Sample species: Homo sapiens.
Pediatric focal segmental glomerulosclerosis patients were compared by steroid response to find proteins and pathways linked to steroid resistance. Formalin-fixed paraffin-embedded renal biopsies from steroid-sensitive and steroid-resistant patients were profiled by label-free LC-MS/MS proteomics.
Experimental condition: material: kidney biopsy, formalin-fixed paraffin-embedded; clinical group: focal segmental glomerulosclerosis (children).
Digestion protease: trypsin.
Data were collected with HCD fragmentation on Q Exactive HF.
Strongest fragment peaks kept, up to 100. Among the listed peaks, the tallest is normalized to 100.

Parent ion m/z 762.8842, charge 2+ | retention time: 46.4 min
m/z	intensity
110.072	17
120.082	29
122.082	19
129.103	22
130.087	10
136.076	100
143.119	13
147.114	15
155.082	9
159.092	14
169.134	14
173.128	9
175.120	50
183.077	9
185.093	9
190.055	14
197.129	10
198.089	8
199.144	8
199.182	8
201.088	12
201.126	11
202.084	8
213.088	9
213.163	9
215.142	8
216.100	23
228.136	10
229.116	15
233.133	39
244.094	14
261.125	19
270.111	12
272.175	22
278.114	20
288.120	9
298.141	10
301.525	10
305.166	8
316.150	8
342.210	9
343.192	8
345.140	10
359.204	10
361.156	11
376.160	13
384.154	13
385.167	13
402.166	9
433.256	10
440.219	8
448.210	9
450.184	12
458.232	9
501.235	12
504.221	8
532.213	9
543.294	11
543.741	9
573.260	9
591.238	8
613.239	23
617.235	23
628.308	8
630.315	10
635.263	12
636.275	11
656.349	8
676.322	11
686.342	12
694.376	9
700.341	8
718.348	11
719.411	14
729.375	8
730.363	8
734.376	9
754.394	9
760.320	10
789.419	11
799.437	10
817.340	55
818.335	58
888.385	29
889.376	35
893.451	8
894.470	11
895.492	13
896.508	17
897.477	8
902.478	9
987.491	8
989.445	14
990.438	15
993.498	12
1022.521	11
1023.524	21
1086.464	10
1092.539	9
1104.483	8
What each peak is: nothing assigned
Match: no peptide assigned
Measured neutral mass: 1523.754 Da